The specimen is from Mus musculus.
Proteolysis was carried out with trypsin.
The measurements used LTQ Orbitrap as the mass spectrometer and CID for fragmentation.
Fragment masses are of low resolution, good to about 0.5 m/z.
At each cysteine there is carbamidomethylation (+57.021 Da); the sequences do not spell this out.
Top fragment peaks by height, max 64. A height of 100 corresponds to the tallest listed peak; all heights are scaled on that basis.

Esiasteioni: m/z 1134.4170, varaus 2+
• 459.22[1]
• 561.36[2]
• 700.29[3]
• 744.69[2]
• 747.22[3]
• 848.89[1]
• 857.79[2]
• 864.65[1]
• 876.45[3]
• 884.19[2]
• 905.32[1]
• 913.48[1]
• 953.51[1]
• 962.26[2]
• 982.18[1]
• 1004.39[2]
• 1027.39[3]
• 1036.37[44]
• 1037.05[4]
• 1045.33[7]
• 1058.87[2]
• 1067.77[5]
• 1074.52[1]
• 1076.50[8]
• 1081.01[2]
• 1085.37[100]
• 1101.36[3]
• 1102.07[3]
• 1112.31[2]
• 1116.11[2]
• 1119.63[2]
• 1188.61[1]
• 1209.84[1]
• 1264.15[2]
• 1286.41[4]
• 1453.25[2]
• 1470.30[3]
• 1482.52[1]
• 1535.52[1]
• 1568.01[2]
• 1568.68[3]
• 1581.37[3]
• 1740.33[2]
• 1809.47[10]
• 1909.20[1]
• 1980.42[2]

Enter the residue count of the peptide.
17 residues.

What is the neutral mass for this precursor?
The expression (m/z − 1.00728) × 2 evaluates to 2266.819 Da.

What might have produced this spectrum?
YYEEDS[+79.9663]DS[+79.9663]DKEWMAALR (high, 98%)

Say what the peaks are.
700.29 [b5], 747.22 [y6], 876.45 [y7], 884.19 [b7-H3PO4], 1004.39 [y8], 1085.37 [precursor-H3PO4 2+], 1101.36 [y9-H2O], 1264.15 [b9], 1286.41 [y10], 1470.30 [y12-H3PO4], 1568.68 [y12], 1740.33 [b13-H3PO4]

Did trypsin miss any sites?
It contains 1, located after K10.